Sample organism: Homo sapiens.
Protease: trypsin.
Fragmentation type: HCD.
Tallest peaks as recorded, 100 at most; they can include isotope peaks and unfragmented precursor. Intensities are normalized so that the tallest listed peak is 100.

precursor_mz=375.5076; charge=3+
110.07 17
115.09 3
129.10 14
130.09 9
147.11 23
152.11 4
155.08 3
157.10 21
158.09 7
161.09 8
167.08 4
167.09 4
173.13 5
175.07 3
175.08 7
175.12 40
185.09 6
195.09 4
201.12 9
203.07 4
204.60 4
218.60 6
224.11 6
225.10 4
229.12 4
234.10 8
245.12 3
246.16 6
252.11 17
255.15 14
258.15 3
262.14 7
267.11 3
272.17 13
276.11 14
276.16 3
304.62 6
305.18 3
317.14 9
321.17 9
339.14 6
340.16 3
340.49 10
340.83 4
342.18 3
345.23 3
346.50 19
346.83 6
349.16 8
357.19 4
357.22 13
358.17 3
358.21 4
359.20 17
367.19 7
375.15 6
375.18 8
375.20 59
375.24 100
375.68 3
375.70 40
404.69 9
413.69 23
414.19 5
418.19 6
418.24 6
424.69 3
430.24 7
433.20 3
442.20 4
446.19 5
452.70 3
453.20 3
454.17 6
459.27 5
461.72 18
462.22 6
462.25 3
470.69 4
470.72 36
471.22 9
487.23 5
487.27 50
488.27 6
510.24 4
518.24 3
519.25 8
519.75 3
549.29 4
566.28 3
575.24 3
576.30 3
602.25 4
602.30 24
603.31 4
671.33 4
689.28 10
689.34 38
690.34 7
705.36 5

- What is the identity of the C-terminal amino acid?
  The residue is arginine (R).

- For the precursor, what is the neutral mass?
  From (m/z − 1.00728) × 3 we get 1123.501 Da.

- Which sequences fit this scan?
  {"SPGGHSDGASPR": "99%"}

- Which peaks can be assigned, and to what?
  - y1, 175.12
- y8^2+, 413.69
- a2, 157.10
- y11^3+, 346.50
- y3, 359.20
- int(GGH), 252.11
- H immonium, 110.07
- y2-17, 255.15
- y2, 272.17
- y8-18^2+, 404.69
- int(PGGH), 349.16
- y4, 430.24
- y1-17, 158.09
- int(GGHS), 339.14
- y11^3+ iso1, 346.83
- b2, 185.09
- b5^2+, 218.60
- b5-18, 418.19
- y8^2+ iso1, 414.19
- int(GH-28), 167.09
- int(GH), 195.09
- b2-18, 167.08
- y9^2+, 442.20
- int(HS), 225.10
- int(SD), 203.07
- y9-18^2+, 433.20
- y3-17, 342.18
- int(PG), 155.08
- int(SD-28), 175.07